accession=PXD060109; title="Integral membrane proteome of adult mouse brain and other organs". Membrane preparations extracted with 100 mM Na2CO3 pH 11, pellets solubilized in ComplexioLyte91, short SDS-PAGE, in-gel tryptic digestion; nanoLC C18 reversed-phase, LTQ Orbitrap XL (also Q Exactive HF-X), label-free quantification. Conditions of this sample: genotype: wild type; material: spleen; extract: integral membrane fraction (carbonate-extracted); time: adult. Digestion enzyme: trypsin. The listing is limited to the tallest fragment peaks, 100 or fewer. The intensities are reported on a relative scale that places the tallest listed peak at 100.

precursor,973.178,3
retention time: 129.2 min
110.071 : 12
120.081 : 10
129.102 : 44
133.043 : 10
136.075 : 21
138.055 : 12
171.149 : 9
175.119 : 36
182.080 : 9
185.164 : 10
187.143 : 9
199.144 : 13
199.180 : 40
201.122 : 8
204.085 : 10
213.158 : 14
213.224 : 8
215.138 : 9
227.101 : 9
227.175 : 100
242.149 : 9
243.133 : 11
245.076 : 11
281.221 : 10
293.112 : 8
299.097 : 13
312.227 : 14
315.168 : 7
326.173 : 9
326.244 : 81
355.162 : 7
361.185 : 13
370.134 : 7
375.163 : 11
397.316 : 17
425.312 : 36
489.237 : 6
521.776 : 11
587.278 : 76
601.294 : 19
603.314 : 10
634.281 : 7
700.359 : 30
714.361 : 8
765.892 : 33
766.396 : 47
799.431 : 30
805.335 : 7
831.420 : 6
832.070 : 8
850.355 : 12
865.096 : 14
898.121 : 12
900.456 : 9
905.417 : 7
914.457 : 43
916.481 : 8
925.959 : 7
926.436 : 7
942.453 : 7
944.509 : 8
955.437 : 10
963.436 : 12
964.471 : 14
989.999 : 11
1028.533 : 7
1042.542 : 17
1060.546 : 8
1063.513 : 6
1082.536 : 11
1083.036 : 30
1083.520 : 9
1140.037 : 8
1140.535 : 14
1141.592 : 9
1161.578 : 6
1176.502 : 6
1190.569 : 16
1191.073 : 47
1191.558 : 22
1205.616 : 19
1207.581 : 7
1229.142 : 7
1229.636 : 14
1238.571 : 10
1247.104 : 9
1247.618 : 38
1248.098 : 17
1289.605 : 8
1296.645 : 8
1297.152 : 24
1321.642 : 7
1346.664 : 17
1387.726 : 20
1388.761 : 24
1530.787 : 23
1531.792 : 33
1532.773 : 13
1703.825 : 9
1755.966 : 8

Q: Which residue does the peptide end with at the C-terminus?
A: R (arginine).

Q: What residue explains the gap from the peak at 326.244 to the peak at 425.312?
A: That is a gap of 99.068, so it matches valine (V) (residue mass 99.068).

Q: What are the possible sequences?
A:
1. ILVVITDGEKFGDPLDYKDVIPEADR (very strong)

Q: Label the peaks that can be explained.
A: 120.081: imm F | 136.075: imm Y | 171.149: int(VV-CO) | 175.119: y1 | 185.164: int(LV-CO) | 187.143: int(IT-CO) | 199.144: int(VV) | 199.180: a2 | 213.158: int(LV) | 215.138: int(IT) | 227.101: int(PE) | 227.175: b2 | 312.227: int(LVV) | 315.168: int(GEK) | 326.173: int(DPL) | 326.244: b3 | 361.185: y3 | 397.316: a4 | 425.312: b4 | 489.237: int(PLDY) | 521.776: y9^2 | 587.278: y5 | 603.314: y10^2 | 700.359: y6 | 765.892: y13^2 | 766.396: y13^2+i | 799.431: y7 | 914.457: y8 | 1042.542: y9 | 1082.536: y19^2 | 1140.037: y20^2 | 1140.535: y20^2+i | 1190.569: y21^2 | 1205.616: y10 | 1247.104: y22^2 | 1296.645: y23^2 | 1530.787: y13 | 1531.792: y13+i

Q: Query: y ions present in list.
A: y1, y3, y5, y6, y7, y8, y9, y10, y13, y19, y20, y21, y22 and y23.